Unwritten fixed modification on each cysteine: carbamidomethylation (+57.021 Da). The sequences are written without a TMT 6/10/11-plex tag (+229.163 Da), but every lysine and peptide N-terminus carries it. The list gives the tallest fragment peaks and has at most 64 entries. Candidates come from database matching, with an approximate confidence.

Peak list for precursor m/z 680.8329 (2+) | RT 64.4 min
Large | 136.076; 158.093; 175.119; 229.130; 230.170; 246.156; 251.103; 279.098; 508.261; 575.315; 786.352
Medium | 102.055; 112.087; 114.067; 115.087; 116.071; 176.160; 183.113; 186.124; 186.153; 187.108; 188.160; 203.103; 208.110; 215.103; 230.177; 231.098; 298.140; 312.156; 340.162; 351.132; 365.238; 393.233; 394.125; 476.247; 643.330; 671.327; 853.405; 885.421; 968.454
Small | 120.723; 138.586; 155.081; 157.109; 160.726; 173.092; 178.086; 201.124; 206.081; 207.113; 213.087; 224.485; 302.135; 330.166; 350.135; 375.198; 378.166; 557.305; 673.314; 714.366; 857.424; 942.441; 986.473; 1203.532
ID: YDYDVTEAR - 99%
Chemical formula: C57[13C]4H90N13[15N]O21 | Calculated mass: 1359.6510 Da | Mass error: +0.2 ppm | Cleavages seen: 8 of 8 | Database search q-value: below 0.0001 | Neutral mass: 1359.651 Da | Order not shown by the fragments: none
Ions assigned:
* 786.352 = b4
* 246.156 = y2
* 230.170 = intact tag
* 175.119 = y1
* 508.261 = b2
* 158.093 = y1-NH3
* 575.315 = y5
* 136.076 = immonium Y
* 279.098 = int DY
* 251.103 = int DY-CO
* 229.130 = y2-NH3
* 394.125 = int DYD
* 853.405 = y7
* 231.098 = int TE
* 393.233 = b1
* 671.327 = b3
* 203.103 = int TE-CO
* 112.087 = immonium R-NH3
* 365.238 = a1
* 187.108 = int DV-CO
* 183.113 = int VT-H2O
* 885.421 = b5
* 102.055 = immonium E
* 312.156 = int VTE-H2O
* 215.103 = int DV
* 968.454 = b6-H2O
* 643.330 = a3
* 476.247 = y4
* 375.198 = y3
* 201.124 = int VT
* 857.424 = a5
* 986.473 = b6
* 330.166 = int VTE
* 157.109 = y1-H2O
* 673.314 = y6-NH3
* 378.166 = int YDV
* 557.305 = y5-H2O
* 213.087 = int TE-H2O
* 302.135 = int TEA

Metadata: Source species: Drosophila melanogaster. Digest: trypsin. Fragmentation method: HCD.